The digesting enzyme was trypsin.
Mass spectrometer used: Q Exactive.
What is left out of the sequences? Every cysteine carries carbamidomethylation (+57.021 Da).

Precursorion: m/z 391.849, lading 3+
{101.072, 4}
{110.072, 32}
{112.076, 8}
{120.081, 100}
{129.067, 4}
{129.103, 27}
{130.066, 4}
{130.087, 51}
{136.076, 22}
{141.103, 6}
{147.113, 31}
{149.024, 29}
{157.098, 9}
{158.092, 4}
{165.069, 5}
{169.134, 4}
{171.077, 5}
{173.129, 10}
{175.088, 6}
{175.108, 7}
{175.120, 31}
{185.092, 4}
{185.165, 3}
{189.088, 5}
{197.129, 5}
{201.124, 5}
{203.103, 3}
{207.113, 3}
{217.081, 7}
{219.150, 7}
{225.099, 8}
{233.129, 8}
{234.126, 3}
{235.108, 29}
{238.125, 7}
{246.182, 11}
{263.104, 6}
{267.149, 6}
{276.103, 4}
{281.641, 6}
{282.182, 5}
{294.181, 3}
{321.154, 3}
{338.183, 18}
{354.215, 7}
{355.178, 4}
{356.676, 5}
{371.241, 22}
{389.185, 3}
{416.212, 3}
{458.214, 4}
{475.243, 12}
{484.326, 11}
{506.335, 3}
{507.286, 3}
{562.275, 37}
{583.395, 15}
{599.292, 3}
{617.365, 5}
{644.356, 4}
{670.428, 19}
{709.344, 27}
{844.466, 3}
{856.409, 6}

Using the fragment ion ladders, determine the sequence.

The uncharged mass of the precursor at m/z 391.849 (3+) is 1172.525 Da.

The y ladder begins at 19.018 (water plus a proton) and is read from the C-terminus:
y1 175.120: +156.102 = R
y2 338.183: +163.063 = Y
y3 475.243: +137.060 = H
y4 562.275: +87.032 = S
y5 709.344: +147.069 = F
y6 856.409: +147.065 = F
What is left from the last y ion to MH+: 317.12 = a mass that would fit M + W

That gives {317.12}FFSHYR; these steps do not settle the rest.

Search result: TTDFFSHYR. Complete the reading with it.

TTD accounts for the 317.12 gap (calc. 317.122).
The whole peptide comes to 1172.525 Da, against 1172.525 measured.

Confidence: secure
Labelled peaks:
m/z 120.081: imm. F
m/z 562.275: y4
m/z 110.072: imm. H
m/z 175.120: y1
m/z 235.108: int. FS
m/z 709.344: y5
m/z 136.076: imm. Y
m/z 338.183: y2
m/z 475.243: y3
m/z 225.099: int. SH
m/z 217.081: int. TD
m/z 238.125: y3++
m/z 175.108: a2
m/z 263.104: int. DF
m/z 281.641: y4++
m/z 856.409: y6
m/z 189.088: int. TD-CO
m/z 355.178: y5++
m/z 158.092: y1-NH3
m/z 458.214: y3-NH3
m/z 185.092: b2-H2O
m/z 321.154: y2-NH3
m/z 207.113: int. FS-CO
m/z 203.103: b2